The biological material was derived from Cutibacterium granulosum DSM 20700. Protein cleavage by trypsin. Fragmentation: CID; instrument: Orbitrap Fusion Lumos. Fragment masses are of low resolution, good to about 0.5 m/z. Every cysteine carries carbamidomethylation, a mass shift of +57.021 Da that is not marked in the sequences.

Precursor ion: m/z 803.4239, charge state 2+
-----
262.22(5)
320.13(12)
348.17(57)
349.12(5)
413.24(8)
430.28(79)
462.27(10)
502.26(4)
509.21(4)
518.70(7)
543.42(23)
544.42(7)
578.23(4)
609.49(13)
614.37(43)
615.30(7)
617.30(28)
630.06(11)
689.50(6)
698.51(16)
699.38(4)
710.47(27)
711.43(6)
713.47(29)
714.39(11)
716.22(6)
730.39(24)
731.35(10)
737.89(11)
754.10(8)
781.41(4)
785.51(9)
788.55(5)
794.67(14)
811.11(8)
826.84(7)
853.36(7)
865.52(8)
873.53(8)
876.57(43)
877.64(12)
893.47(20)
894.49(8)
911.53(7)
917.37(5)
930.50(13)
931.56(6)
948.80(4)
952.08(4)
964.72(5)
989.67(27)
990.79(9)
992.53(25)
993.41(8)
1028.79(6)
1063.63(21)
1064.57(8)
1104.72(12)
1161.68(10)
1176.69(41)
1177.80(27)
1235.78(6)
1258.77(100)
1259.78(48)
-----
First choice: [Gln->pyro-Glu]-QVHPGDLYVALPGTR
Posterior probability: 99%
PTMs: cyclisation to pyroglutamate on the N-terminus
Formula: C73H112N20O21
Calculated mass: 1604.8311 Da
Precursor mass error: +1.3 ppm
Bond coverage: 10 of 14
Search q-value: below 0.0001
Measured neutral mass: 1604.833 Da
Order not shown by the fragments: Q1-V2, P12-R15
Matched peaks: 430.28 (y4) | 543.42 (y5) | 614.37 (y6) | 713.47 (y7) | 876.57 (y8) | 989.67 (y9) | 1104.72 (y10) | 1161.68 (y11) | 1258.77 (y12) | 630.06 (y12²⁺) | 698.51 (y13²⁺) | 348.17 (b3) | 502.26 (b5) | 617.30 (b6) | 730.39 (b7) | 893.47 (b8) | 992.53 (b9) | 1063.63 (b10) | 1176.69 (b11) | 413.24 (y4-NH3) | 689.50 (y13-H2O²⁺) | 320.13 (a3) | 794.67 (precursor-H2O²⁺) | 544.42 (y5 iso1) | 615.30 (y6 iso1) | 714.39 (y7 iso1) | 731.35 (b7 iso1) | 877.64 (y8 iso1) | 894.49 (b8 iso1) | 990.79 (y9 iso1) | 993.41 (b9 iso1) | 1064.57 (b10 iso1) | 1177.80 (b11 iso1) | 1259.78 (y12 iso1)